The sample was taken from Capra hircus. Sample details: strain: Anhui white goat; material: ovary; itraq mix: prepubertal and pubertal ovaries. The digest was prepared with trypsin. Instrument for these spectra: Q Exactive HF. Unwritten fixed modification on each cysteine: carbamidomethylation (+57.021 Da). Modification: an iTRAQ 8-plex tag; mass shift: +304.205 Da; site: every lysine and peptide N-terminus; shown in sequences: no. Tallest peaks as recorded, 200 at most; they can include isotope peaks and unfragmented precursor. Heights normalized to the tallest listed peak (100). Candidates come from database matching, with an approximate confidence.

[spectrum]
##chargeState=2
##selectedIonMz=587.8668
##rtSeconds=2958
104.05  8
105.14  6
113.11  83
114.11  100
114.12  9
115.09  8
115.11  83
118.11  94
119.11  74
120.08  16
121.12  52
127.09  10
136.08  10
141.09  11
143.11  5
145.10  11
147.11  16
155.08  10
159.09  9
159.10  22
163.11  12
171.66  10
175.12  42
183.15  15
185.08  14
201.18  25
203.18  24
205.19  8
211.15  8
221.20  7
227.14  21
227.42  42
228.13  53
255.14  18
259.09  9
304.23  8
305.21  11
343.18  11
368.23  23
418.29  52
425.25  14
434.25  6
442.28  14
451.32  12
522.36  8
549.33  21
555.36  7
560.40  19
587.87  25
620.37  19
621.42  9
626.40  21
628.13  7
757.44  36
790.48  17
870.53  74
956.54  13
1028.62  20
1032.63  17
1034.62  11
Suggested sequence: LMALGPIR
P(correct): 0.99
Calculated mass: 1173.7211 Da; Mass error: -1.7 ppm; Bonds covered: 6 of 7; Measured neutral mass: 1173.719 Da; Order not shown by the fragments: P6-I7
Labelled peaks: 104.05 [immonium M] | 113.11 [reporter] | 114.11 [reporter] | 114.12 [reporter] | 115.11 [reporter] | 118.11 [reporter] | 119.11 [reporter] | 121.12 [reporter] | 175.12 [y1] | 368.23 [y3-NH3] | 418.29 [b1] | 425.25 [y4-NH3] | 442.28 [y4] | 549.33 [b2] | 555.36 [y5] | 587.87 [prec++] | 620.37 [b3] | 626.40 [y6] | 757.44 [y7] | 790.48 [b5]